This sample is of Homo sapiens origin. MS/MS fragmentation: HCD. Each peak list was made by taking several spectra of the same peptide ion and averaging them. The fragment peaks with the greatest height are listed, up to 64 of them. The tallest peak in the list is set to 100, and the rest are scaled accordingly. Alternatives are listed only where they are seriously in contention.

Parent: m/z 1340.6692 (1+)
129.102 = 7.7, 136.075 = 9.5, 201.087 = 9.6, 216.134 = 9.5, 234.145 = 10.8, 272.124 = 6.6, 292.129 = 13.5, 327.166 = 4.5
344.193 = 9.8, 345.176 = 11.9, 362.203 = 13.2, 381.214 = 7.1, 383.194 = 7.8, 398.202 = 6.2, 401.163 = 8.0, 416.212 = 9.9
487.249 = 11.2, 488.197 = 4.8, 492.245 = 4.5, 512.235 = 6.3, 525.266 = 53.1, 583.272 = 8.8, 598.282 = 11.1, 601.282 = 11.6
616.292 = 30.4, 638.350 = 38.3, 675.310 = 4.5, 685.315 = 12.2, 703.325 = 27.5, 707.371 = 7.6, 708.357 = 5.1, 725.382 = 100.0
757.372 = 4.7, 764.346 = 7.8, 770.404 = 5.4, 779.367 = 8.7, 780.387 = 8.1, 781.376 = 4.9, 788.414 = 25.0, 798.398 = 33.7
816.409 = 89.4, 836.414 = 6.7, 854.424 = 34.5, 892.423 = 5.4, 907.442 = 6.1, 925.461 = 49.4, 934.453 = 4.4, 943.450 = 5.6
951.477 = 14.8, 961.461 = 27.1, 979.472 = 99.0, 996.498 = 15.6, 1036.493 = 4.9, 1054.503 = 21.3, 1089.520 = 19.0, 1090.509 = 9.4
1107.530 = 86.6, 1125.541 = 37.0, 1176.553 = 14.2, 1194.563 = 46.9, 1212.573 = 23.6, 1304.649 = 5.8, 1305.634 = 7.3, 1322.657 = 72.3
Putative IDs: {"SKAEAESLYQSK": "very strong, 99%"}
Elemental formula: C57H93N15O22; Cleavages seen: 10 of 11; Residues whose order the peaks leave open: S1-K2
Interpreted peaks:
129.102 = 7.7 = y(1)-H2O, 136.075 = 9.5 = immonium Y, 201.087 = 9.6 = int. AE, 216.134 = 9.5 = b(2), 234.145 = 10.8 = y(2), 272.124 = 6.6 = int. AEA, 292.129 = 13.5 = int. YQ, 327.166 = 4.5 = ?
344.193 = 9.8 = y(3)-H2O, 345.176 = 11.9 = ?, 362.203 = 13.2 = y(3), 381.214 = 7.1 = ?, 383.194 = 7.8 = ?, 398.202 = 6.2 = ?, 401.163 = 8.0 = int. AEAE, 416.212 = 9.9 = b(4)
487.249 = 11.2 = b(5), 488.197 = 4.8 = ?, 492.245 = 4.5 = int. SLYQ, 512.235 = 6.3 = ?, 525.266 = 53.1 = y(4), 583.272 = 8.8 = ?, 598.282 = 11.1 = b(6)-H2O, 601.282 = 11.6 = ?
616.292 = 30.4 = b(6), 638.350 = 38.3 = y(5), 675.310 = 4.5 = ?, 685.315 = 12.2 = b(7)-H2O, 703.325 = 27.5 = b(7), 707.371 = 7.6 = y(6)-H2O, 708.357 = 5.1 = y(6)-NH3, 725.382 = 100.0 = y(6)
757.372 = 4.7 = ?, 764.346 = 7.8 = ?, 770.404 = 5.4 = ?, 779.367 = 8.7 = ?, 780.387 = 8.1 = ?, 781.376 = 4.9 = ?, 788.414 = 25.0 = a(8), 798.398 = 33.7 = b(8)-H2O
816.409 = 89.4 = b(8), 836.414 = 6.7 = y(7)-H2O, 854.424 = 34.5 = y(7), 892.423 = 5.4 = ?, 907.442 = 6.1 = y(8)-H2O, 925.461 = 49.4 = y(8), 934.453 = 4.4 = ?, 943.450 = 5.6 = ?
951.477 = 14.8 = a(9), 961.461 = 27.1 = b(9)-H2O, 979.472 = 99.0 = b(9), 996.498 = 15.6 = ?, 1036.493 = 4.9 = y(9)-H2O, 1054.503 = 21.3 = y(9), 1089.520 = 19.0 = b(10)-H2O, 1090.509 = 9.4 = b(10)-NH3
1107.530 = 86.6 = b(10), 1125.541 = 37.0 = y(10), 1176.553 = 14.2 = b(11)-H2O, 1194.563 = 46.9 = b(11), 1212.573 = 23.6 = ?, 1304.649 = 5.8 = ?, 1305.634 = 7.3 = ?, 1322.657 = 72.3 = prec-H2O